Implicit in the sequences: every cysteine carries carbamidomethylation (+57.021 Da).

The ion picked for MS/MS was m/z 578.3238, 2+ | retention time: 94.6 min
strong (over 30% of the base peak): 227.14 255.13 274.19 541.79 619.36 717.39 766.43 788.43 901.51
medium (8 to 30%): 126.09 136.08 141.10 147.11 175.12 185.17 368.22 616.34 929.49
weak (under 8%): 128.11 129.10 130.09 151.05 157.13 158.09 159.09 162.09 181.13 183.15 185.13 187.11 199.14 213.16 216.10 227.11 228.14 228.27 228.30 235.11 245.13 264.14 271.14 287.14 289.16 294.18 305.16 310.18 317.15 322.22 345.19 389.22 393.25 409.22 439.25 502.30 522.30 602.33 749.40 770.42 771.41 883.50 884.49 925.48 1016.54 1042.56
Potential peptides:
* (+26.02)-LDLATNIDVR 85%
Modified residues: an acetaldehyde adduct on the N-terminus
Monoisotopic mass: 1154.6295 Da
Intensity explained: 59%
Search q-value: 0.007
Neutral mass: 1154.633 Da
Peak assignments:
- 157.13: internal-LA-CO
- 158.09: y1-NH3
- 175.12: y1
- 185.13: internal-LA
- 216.10: internal-TN
- 227.14: a2
- 255.13: b2
- 274.19: y2
- 287.14: internal-ATN
- 368.22: b3
- 389.22: y3
- 439.25: b4
- 502.30: y4
- 616.34: y5
- 717.39: y6
- 770.42: y7-H2O
- 771.41: y7-NH3
- 788.43: y7
- 883.50: y8-H2O
- 884.49: y8-NH3
- 901.51: y8
- 1016.54: y9

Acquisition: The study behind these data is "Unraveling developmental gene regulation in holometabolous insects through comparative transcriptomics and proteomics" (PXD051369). organism=Bombyx mori. Conditions of this sample: material: whole animal; time: pupa, day 3 post-pupation; stage: pupa. Enzyme used for proteolysis: trypsin. Run on Orbitrap Exploris 480, fragmented with HCD.